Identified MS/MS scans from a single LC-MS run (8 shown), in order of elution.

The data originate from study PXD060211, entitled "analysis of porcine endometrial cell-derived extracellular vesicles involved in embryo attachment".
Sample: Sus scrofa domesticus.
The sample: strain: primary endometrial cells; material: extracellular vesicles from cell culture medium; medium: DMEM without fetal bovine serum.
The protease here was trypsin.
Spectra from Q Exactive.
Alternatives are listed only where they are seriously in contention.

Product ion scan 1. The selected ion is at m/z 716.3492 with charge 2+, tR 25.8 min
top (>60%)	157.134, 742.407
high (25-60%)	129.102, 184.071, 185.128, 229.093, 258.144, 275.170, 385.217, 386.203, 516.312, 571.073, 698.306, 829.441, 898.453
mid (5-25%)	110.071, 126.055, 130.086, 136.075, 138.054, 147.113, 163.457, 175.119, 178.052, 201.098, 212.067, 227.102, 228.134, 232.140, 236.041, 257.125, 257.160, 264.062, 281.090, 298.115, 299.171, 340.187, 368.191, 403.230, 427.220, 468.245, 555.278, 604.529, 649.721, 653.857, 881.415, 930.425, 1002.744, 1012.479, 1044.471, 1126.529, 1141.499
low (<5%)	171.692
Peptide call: ALNEC[+71.0371]SPELQQK via the M+1 peak (0.90)
Annotated peaks:
| m/z | ion |
|---|---|
| 129.102 | y1-H2O |
| 130.086 | y1-NH3 |
| 147.113 | y1 |
| 157.134 | a2 |
| 185.128 | b2 |
| 227.102 | internal-PE |
| 228.134 | internal-LN |
| 257.125 | internal-QQ |
| 257.160 | y2-H2O |
| 258.144 | y2-NH3 |
| 275.170 | y2 |
| 299.171 | b3 |
| 340.187 | internal-PEL |
| 385.217 | y3-H2O |
| 386.203 | y3-NH3 |
| 403.230 | y3 |
| 427.220 | internal-SPEL |
| 468.245 | internal-PELQ |
| 516.312 | y4 |
| 742.407 | y6 |
| 829.441 | y7 |

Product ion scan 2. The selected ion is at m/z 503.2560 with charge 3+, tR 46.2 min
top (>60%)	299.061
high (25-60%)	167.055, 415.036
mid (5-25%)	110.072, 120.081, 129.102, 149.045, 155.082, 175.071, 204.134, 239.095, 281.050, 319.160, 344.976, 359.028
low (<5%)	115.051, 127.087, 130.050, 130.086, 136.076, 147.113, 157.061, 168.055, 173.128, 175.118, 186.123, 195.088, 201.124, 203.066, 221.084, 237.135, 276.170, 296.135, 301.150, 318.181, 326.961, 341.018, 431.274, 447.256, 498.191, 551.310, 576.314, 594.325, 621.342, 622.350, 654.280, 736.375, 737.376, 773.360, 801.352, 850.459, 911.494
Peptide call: DSTGHVGFIFKN(deam)GK (0.98)
Precursor error: -0.3 ppm; Share of listed intensity explained: 20%
Annotated peaks:
| m/z | ion |
|---|---|
| 110.072 | imm. H |
| 120.081 | imm. F |
| 129.102 | y1-H2O |
| 130.086 | y1-NH3 |
| 147.113 | y1 |
| 175.071 | a2 |
| 186.123 | y2-H2O |
| 203.066 | b2 |
| 204.134 | y2 |
| 301.150 | y3-H2O |
| 319.160 | y3 |
| 447.256 | y4 |
| 498.191 | b5 |
| 594.325 | y5 |
| 654.280 | b7 |
| 773.360 | a8 |
| 801.352 | b8 |
| 911.494 | y8 |

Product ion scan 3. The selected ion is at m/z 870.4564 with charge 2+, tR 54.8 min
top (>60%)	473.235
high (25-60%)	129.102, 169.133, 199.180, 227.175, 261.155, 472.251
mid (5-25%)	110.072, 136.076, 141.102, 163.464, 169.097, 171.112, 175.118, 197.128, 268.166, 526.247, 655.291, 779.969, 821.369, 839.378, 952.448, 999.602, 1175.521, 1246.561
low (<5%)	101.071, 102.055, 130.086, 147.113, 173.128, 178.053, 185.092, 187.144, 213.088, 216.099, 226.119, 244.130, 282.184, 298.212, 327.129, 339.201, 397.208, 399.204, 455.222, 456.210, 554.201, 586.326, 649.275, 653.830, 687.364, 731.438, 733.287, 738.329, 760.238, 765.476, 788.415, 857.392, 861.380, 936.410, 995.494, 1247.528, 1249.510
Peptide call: LIAPVAEEETTIPN(deam)NK (0.95)
Precursor error: -0.4 ppm; Share of listed intensity explained: 65%
Annotated peaks:
| m/z | ion |
|---|---|
| 102.055 | imm. E |
| 129.102 | y1-H2O |
| 130.086 | y1-NH3 |
| 141.102 | internal-AP-CO |
| 147.113 | y1 |
| 169.097 | internal-AP |
| 169.133 | internal-PV-CO |
| 171.112 | internal-VA |
| 185.092 | internal-PN(deam)-CO |
| 197.128 | internal-PV |
| 199.180 | a2 |
| 213.088 | internal-PN(deam) |
| 227.175 | b2 |
| 244.130 | y2-NH3 |
| 261.155 | y2 |
| 268.166 | internal-APV |
| 298.212 | b3 |
| 327.129 | internal-PN(deam)N |
| 339.201 | internal-APVA |
| 397.208 | internal-PVAE |
| 455.222 | y4-H2O |
| 456.210 | y4-NH3 |
| 473.235 | y4 |
| 526.247 | internal-PVAEE |
| 586.326 | y5 |
| 655.291 | internal-PVAEEE |
| 687.364 | y6 |
| 788.415 | y7 |

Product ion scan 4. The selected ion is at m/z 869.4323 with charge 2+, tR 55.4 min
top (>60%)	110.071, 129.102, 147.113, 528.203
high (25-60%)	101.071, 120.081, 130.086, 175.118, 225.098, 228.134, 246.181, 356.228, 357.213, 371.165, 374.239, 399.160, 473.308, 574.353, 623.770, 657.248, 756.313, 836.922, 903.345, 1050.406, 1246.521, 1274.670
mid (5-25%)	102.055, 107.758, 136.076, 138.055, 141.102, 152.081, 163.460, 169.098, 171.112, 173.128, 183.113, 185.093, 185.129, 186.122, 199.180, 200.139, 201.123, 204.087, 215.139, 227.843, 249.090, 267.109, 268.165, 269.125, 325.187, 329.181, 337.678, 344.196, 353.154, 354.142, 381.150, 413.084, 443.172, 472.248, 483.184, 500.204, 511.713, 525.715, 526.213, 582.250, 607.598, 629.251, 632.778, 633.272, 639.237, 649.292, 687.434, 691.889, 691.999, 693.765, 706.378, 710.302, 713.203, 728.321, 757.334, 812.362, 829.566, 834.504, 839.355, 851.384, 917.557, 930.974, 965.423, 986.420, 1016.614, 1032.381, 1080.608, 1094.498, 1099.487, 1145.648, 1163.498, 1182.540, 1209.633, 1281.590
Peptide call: SSSHEEVM(ox)FLTVQVK via the M+1 peak (0.99)
Share of listed intensity explained: 76%
Annotated peaks:
| m/z | ion |
|---|---|
| 101.071 | imm. Q |
| 102.055 | imm. E |
| 110.071 | imm. H |
| 120.081 | imm. F |
| 129.102 | y1-H2O |
| 130.086 | y1-NH3 |
| 147.113 | y1 |
| 173.128 | internal-TV-CO |
| 183.113 | internal-TV-H2O |
| 200.139 | internal-VQ-CO |
| 201.123 | internal-TV |
| 215.139 | internal-LT |
| 225.098 | internal-SH |
| 228.134 | internal-VQ |
| 246.181 | y2 |
| 267.109 | internal-HE |
| 329.181 | internal-TVQ |
| 354.142 | internal-SHE |
| 356.228 | y3-H2O |
| 357.213 | y3-NH3 |
| 371.165 | a4 |
| 374.239 | y3 |
| 381.150 | b4-H2O |
| 399.160 | b4 |
| 443.172 | b8-H2O++ |
| 473.308 | y4 |
| 483.184 | internal-SHEE |
| 525.715 | b9++ |
| 526.213 | b9++ M+1 |
| 528.203 | b5 |
| 574.353 | y5 |
| 582.250 | b10++ |
| 623.770 | b11-H2O++ |
| 629.251 | a6 |
| 632.778 | b11++ |
| 639.237 | b6-H2O |
| 657.248 | b6 |
| 687.434 | y6 |
| 728.321 | a7 |
| 756.313 | b7 |
| 834.504 | y7 |
| 836.922 | prec-CH4SO++ |
| 839.355 | b8-CH4SO |
| 903.345 | b8 |
| 986.420 | b9-CH4SO |
| 1016.614 | y9-CH4SO |
| 1050.406 | b9 |
| 1080.608 | y9 |
| 1145.648 | y10-CH4SO |
| 1163.498 | b10 |
| 1209.633 | y10 |
| 1246.521 | b11-H2O |

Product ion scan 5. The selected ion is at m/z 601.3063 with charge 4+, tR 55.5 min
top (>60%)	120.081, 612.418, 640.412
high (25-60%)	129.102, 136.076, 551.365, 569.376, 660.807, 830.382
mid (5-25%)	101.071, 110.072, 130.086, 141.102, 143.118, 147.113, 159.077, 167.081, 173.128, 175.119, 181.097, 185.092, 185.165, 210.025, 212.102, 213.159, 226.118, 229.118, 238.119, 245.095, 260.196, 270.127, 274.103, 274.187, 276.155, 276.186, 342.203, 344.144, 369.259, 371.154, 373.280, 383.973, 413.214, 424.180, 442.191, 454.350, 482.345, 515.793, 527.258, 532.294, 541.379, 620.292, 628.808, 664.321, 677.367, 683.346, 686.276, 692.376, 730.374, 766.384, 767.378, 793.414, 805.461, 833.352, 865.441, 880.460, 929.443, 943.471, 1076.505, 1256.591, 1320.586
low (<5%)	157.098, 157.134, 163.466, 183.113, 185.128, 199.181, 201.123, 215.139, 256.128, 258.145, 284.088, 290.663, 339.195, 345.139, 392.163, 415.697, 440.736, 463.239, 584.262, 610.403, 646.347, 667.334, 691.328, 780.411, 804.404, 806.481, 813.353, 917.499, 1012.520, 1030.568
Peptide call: RVIISAPSADAPMFVMGMNHEK via the M+1 peak (0.90)
Share of listed intensity explained: 48%
Annotated peaks:
| m/z | ion |
|---|---|
| 110.072 | imm. H |
| 120.081 | b2-NH3++ |
| 129.102 | y1-H2O |
| 130.086 | y1-NH3 |
| 147.113 | y1 |
| 238.119 | internal-SAP-H2O |
| 256.128 | internal-SAP |
| 258.145 | y2-H2O |
| 274.103 | internal-SAD |
| 276.155 | y2 |
| 276.186 | b5-H2O++ |
| 345.139 | internal-SADA |
| 369.259 | b3 |
| 371.154 | internal-PSAD |
| 413.214 | y3 |
| 442.191 | internal-PSADA |
| 454.350 | a4 |
| 482.345 | b4 |
| 527.258 | y4 |
| 532.294 | b11-H2O++ |
| 541.379 | a5 |
| 551.365 | b5-H2O |
| 569.376 | b5 |
| 612.418 | a6 |
| 640.412 | b6 |
| 646.347 | b13-H2O++ |
| 806.481 | b8-H2O |
| 1320.586 | y11 |

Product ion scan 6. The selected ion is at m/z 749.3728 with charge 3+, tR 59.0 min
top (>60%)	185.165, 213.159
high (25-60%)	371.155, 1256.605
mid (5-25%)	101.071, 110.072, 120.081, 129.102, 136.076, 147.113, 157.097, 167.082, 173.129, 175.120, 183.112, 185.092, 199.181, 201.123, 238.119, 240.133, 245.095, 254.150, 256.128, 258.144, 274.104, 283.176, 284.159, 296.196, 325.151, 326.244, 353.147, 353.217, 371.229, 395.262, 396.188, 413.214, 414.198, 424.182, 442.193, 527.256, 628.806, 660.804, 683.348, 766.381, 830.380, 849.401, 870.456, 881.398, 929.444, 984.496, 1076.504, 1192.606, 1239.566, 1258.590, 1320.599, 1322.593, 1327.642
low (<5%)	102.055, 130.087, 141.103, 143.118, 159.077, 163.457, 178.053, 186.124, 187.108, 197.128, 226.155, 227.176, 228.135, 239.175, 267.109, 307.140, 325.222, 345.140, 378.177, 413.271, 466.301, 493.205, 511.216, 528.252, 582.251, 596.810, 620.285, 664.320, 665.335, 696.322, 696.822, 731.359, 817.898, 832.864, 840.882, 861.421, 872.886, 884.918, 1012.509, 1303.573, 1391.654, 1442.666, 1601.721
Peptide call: VIISAPSADAPMFVMGMNHEK via the M+1 peak (0.99)
Share of listed intensity explained: 49%
Annotated peaks:
| m/z | ion |
|---|---|
| 102.055 | imm. E |
| 110.072 | imm. H |
| 120.081 | imm. F |
| 129.102 | y1-H2O |
| 130.087 | y1-NH3 |
| 147.113 | y1 |
| 185.165 | a2 |
| 213.159 | b2 |
| 238.119 | internal-SAP-H2O |
| 256.128 | internal-SAP |
| 258.144 | y2-H2O |
| 274.104 | internal-SAD |
| 326.244 | b3 |
| 345.140 | internal-SADA |
| 371.155 | internal-PSAD |
| 395.262 | b4-H2O |
| 396.188 | y3-NH3 |
| 413.214 | y3 |
| 413.271 | b4 |
| 442.193 | internal-PSADA |
| 466.301 | b5-H2O |
| 527.256 | y4 |
| 660.804 | y11++ |
| 696.322 | y12++ |
| 696.822 | y12++ M+1 |
| 832.864 | y15++ |
| 872.886 | y16-NH3++ |
| 881.398 | y16++ |
| 1303.573 | y11-NH3 |
| 1320.599 | y11 |
| 1391.654 | y12 |

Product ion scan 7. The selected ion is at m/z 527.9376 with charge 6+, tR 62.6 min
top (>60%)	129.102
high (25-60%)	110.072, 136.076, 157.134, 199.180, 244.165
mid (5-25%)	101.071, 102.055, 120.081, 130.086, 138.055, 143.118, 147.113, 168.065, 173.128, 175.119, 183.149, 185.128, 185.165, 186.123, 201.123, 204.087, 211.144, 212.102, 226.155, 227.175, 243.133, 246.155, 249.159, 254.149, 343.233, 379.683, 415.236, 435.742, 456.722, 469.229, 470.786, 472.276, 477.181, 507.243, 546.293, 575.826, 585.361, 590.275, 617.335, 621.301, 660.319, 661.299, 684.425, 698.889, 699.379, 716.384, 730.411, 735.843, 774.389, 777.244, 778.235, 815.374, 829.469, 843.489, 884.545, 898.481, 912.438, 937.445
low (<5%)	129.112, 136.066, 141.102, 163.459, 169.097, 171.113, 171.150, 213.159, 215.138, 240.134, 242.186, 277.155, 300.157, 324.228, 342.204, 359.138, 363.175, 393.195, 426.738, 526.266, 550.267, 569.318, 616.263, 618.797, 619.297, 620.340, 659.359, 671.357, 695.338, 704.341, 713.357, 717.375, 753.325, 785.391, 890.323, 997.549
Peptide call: ALSDHHIYLEGTLLKPNM[+15.9949]VTPGHAC[+71.0371]TQK via the M+1 peak (0.90)
Annotated peaks:
| m/z | ion |
|---|---|
| 101.071 | imm. Q |
| 102.055 | imm. E |
| 110.072 | imm. H |
| 129.102 | y1-H2O |
| 130.086 | y1-NH3 |
| 136.076 | imm. Y |
| 147.113 | y1 |
| 157.134 | a2 |
| 185.128 | b2 |
| 244.165 | a3 |
| 254.149 | b3-H2O |
| 300.157 | internal-LEG |
| 359.138 | internal-PNM[+15.9949] |
| 363.175 | internal-PGHA |
| 379.683 | y6++ |
| 456.722 | y8++ |
| 469.229 | b8++ |
| 477.181 | internal-SDHH |
| 507.243 | y9++ |
| 550.267 | y4 |
| 618.797 | b11++ |
| 619.297 | b11++ M+1 |
| 621.301 | y5 |
| 660.319 | b12-H2O++ |
| 661.299 | b6 |
| 735.843 | y13++ |
| 774.389 | b7 |
| 815.374 | y7 |
| 912.438 | y8 |
| 937.445 | b8 |

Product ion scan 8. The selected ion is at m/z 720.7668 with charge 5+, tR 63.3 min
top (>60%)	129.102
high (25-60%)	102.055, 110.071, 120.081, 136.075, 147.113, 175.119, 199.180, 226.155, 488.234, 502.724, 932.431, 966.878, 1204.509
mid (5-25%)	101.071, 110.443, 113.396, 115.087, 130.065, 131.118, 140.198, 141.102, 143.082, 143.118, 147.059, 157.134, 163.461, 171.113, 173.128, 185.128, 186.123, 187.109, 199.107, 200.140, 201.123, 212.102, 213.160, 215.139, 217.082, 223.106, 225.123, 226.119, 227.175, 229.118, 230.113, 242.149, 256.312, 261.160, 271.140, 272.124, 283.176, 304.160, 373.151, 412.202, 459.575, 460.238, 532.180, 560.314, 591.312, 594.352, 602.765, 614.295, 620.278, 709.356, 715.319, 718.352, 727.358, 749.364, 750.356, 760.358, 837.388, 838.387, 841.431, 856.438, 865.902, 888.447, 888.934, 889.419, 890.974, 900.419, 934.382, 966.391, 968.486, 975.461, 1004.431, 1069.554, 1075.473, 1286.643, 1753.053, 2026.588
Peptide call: AHVHVSEEDAEPAGM(ox)LQVLGPKPTLPEGTEDTVK via the M+2 peak (0.85) / something unlisted (0.15)
Share of listed intensity explained: 37%
Annotated peaks:
| m/z | ion |
|---|---|
| 101.071 | imm. Q |
| 102.055 | imm. E |
| 110.071 | imm. H |
| 129.102 | y1-H2O |
| 147.113 | y1 |
| 226.119 | internal-PAG |
| 283.176 | internal-GPK |
| 373.151 | internal-PAGM(ox) |
| 488.234 | y9++ |
| 502.724 | b9++ |
| 602.765 | b11++ |
| 614.295 | internal-PAGM(ox)LQ |
| 715.319 | b14++ |
| 749.364 | y7 |
| 889.419 | b8 |
| 890.974 | y17++ |
| 975.461 | y9 |
| 1004.431 | b9 |
| 1075.473 | b10 |
| 1204.509 | b11 |
| 1286.643 | y12 |